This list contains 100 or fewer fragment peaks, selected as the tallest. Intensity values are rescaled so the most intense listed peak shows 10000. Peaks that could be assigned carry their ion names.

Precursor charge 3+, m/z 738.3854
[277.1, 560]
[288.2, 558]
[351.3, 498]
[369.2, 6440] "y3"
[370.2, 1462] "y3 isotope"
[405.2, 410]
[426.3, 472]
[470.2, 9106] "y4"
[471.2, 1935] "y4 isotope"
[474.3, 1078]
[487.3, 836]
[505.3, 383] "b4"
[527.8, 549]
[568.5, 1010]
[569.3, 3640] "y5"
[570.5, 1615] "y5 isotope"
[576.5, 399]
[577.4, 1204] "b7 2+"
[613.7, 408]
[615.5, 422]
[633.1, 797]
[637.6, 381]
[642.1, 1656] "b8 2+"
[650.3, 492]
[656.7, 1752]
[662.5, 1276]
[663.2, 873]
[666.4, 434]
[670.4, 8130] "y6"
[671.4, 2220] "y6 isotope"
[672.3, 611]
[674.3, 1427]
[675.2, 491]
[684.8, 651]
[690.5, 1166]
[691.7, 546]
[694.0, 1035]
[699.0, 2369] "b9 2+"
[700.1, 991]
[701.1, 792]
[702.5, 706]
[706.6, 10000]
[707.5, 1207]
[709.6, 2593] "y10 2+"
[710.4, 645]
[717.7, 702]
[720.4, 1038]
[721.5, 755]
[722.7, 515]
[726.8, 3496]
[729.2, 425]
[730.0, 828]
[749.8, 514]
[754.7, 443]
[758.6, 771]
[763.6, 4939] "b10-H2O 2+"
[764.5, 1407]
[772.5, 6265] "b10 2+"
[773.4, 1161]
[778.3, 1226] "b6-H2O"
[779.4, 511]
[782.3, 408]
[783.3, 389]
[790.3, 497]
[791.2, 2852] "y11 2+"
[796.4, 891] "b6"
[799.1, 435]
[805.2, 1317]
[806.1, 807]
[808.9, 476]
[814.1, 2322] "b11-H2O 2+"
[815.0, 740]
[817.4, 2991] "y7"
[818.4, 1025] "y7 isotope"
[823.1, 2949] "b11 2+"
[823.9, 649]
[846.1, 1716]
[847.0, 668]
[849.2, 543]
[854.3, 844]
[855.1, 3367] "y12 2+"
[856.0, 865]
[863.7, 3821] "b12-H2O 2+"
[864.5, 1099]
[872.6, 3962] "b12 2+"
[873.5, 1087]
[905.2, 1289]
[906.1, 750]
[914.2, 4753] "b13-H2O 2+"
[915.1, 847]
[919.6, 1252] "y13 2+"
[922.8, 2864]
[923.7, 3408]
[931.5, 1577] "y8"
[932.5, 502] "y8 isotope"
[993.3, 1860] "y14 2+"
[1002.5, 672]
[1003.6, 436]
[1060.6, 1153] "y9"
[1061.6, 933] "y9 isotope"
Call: EVFEQYK(tmt)ENFTVTPPR - 99%
Modifications: a TMT 6/10/11-plex tag on K7
Elemental formula: C99[13C]4H154N23[15N]O30
Theoretical neutral mass: 2212.1367 Da
Precursor mass error: -1.1 ppm
Taxon: Synechococcus elongatus
Precursor neutral mass: 2212.134 Da
Stretches of unproven order: E1-V2, P14-R16

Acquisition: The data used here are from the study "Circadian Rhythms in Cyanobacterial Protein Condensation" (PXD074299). Species sampled: Synechococcus elongatus PCC 7942 = FACHB-805. The sample: strain: PCC 7942; time: dawn; extract: soluble supernatant fraction. The digesting enzyme was trypsin. Fragment spectra were generated by CID and measured on Orbitrap Fusion Lumos. The fragment scans are low resolution (about ±0.5 m/z).